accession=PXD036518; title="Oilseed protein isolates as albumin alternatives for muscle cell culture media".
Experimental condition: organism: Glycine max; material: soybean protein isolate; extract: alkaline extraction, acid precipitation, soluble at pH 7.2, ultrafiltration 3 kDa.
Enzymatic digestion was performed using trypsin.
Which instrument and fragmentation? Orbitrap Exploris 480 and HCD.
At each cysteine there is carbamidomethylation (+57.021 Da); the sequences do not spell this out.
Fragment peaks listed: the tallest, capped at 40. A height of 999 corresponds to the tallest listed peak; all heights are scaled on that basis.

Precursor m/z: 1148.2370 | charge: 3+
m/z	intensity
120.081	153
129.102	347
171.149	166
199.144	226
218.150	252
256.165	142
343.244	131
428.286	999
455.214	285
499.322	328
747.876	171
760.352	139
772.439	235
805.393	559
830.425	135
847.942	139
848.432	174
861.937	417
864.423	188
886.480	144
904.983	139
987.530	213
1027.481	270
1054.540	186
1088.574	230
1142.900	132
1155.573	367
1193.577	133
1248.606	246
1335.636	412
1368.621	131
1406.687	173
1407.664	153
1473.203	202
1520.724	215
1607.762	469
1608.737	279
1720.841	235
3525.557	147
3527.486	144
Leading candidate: VVGVNEHEYKPELDIISNASCTTNCLAPLAK
How sure: near certain
Modified residues: only the fixed ones; Intensity explained: 76%; Backbone bonds with an ion: 20 of 30; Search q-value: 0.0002; Measured neutral mass: 3441.689 Da; Residues the ladder does not order: V4-E8, P11-L13, C25-L26, P28-L29, A30-K31
Peak identities: y1-H2O (129.102), a2 (171.149), b2 (199.144), y2 (218.150), b3 (256.165), y4 (428.286), int. PELD (455.214), y5 (499.322), b13++ (747.876), y7 (772.439), b14++ (805.393), b15++ (861.937), b8 (864.423), y8 (886.480), y9 (987.530), b9 (1027.481), b19++ (1054.540), y10 (1088.574), b10 (1155.573), y11 (1248.606), y12 (1335.636), y13 (1406.687), y14 (1520.724), y15 (1607.762), y16 (1720.841)